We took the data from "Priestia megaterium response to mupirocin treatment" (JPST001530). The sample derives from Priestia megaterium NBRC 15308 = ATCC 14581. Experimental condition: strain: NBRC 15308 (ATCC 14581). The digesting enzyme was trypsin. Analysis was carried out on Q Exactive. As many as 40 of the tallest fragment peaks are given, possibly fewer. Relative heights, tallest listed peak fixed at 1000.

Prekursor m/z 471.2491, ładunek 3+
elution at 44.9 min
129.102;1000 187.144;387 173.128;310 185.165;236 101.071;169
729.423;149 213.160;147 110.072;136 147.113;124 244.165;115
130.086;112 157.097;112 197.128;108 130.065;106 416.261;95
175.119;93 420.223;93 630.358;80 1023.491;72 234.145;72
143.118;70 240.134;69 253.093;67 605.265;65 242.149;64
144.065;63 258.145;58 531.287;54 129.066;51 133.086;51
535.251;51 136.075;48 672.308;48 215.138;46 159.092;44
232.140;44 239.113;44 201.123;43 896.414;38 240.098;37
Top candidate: GVTIQQIHDWSK [0.99]
Modifications: none
Elemental formula: C63H98N18O19
Error: -0.1 ppm
Intensity explained: 67%
Cleavages seen: 7 of 11
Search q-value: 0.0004
From protein: Carbamoyl phosphate synthase large chain (carB, A0A0B6AD44)
Taxon: Priestia megaterium
Order not shown by the fragments: G1-V2, I4-I7
Assignments:
101.071 → Q immonium
110.072 → H immonium
129.102 → a2
130.086 → y1-17
147.113 → y1
157.097 → b2
159.092 → W immonium
173.128 → internal VT-28
187.144 → internal TI-28
197.128 → internal TI-18
201.123 → internal VT
215.138 → internal TI
234.145 → y2
240.134 → b3-18
242.149 → internal IQ
253.093 → internal HD
258.145 → b3
420.223 → y3
535.251 → y4
672.308 → y5
1023.491 → y8-18
Probably mixed in: VLVVDIQR [z=2] - y1 175.119, b2 213.160, y3 416.261, y4 531.287, y5 630.358, y6 729.423